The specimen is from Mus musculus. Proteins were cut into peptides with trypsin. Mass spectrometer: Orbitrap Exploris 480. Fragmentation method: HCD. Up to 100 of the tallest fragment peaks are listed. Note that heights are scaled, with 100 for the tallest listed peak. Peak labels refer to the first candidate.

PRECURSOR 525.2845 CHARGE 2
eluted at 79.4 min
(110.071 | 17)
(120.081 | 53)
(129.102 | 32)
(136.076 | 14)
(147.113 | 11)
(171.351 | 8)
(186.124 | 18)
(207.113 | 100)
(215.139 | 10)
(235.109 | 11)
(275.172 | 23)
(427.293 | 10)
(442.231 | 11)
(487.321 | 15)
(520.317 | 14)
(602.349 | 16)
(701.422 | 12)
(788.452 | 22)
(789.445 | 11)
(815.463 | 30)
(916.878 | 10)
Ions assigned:
y1: 147.113
y3: 275.172
y5: 487.321
y6: 602.349
y7: 701.422
y8: 815.463
b2: 235.109
y1-H2O: 129.102
y2-H2O: 186.124
a2: 207.113
int NVDL: 442.231
Imm-F: 120.081
Possible identities:
1) SFNVDLVAGK, probability 0.99
Formula: C47H76N12O15; Mass error: -0.8 ppm; Protein match: Galectin-8 (Lgals8, Q9JL15); Protein positions: 212-221; Organism: Mus musculus; Neutral mass: 1048.554 Da